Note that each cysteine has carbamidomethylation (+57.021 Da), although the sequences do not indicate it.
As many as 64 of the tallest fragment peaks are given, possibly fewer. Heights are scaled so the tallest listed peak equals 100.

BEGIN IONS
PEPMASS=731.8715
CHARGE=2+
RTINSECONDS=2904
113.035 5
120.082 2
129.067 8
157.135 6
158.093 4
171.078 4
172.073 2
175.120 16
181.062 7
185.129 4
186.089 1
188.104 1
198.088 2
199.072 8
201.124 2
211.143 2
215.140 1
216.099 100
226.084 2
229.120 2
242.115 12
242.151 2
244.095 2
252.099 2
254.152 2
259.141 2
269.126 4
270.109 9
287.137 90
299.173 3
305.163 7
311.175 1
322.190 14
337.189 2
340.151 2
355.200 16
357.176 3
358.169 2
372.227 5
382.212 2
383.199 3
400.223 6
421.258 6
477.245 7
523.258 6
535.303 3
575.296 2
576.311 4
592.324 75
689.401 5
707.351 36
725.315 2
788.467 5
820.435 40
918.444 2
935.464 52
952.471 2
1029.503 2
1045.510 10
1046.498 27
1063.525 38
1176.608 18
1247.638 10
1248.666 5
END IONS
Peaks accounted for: 175.120 is y1, 322.190 is y2, 421.258 is y3, 535.303 is y4, 592.324 is y5, 707.351 is y6, 820.435 is y7, 935.464 is y8, 1063.525 is y9, 1176.608 is y10, 1247.638 is y11, 216.099 is b2, 287.137 is b3, 400.223 is b4, 158.093 is y1-NH3, 305.163 is y2-NH3, 575.296 is y5-NH3, 918.444 is y8-NH3, 1045.510 is y9-H2O, 1046.498 is y9-NH3, 523.258 is y9-H2O++, 198.088 is b2-H2O, 199.072 is b2-NH3, 269.126 is b3-H2O, 270.109 is b3-NH3, 382.212 is b4-H2O, 383.199 is b4-NH3, 188.104 is a2, 259.141 is a3, 372.227 is a4, 157.135 is AL-CO internal, 172.073 is GN internal, 185.129 is AL internal, 186.089 is NA internal, 201.124 is DL-CO internal, 229.120 is DL internal, 242.151 is LQ internal, 244.095 is QD internal, 299.173 is NAL internal, 120.082 is imm(F)
Sequences that fit:
  TNALQDLDGNVFR | very high, 99%
Mods: none | Chemical formula: C62H99N19O22 | Theoretical neutral mass: 1461.7212 Da | Bond coverage: 11 of 12 | Species: Homo sapiens | Residues whose order the peaks leave open: T1-N2

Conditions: The sample is from Homo sapiens. The method of fragmentation was HCD.